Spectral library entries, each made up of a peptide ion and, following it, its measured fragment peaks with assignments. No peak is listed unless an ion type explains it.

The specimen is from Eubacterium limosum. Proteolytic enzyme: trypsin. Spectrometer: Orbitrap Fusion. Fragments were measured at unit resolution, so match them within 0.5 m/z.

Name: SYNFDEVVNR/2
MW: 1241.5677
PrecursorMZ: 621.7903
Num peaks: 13
251.12 350 b(2)
289.26 450 y(2)
388.28 403 y(3)
487.42 359 y(4)
496.61 791 y(8)++
512.30 301 b(4)
610.23 277 b(5)-NH3
612.45 985 p-H2O++
731.43 999 y(6)
878.53 596 y(7)
954.44 340 b(8)
992.55 958 y(8)
993.49 726 y(8) 13C
Estimated confidence: 99%

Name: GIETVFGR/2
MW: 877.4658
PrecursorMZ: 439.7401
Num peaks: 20
143.21 134 a(2)
171.06 111 b(2)
232.22 123 y(2)
300.19 86 b(3)
354.89 193 y(6)++
379.23 999 y(3)
380.25 160 y(3) 13C
401.24 150 b(4)
402.23 38 b(4) 13C
478.31 176 y(4)
479.34 37 y(4) 13C
482.29 364 b(5)-H2O
483.34 81 b(5)-H2O 13C
500.27 692 b(5)
501.30 112 b(5) 13C
579.36 299 y(5)
580.43 106 y(5) 13C
647.37 102 b(6)
708.40 425 y(6)
709.37 152 y(6) 13C
Estimated confidence: 99%

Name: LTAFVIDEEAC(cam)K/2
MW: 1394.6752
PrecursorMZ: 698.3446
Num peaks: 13
532.41 254 b(5)
627.42 104 b(6)-H2O
689.57 712 p-H2O++
751.44 218 y(6)
864.42 999 y(7)
865.56 423 y(7) 13C
889.55 162 b(8)
963.52 397 y(8)
964.44 184 y(8) 13C
1089.72 160 b(10)
1110.67 194 y(9)
1181.66 215 y(10)
1231.56 101 b(11)-H2O
Estimated confidence: 99%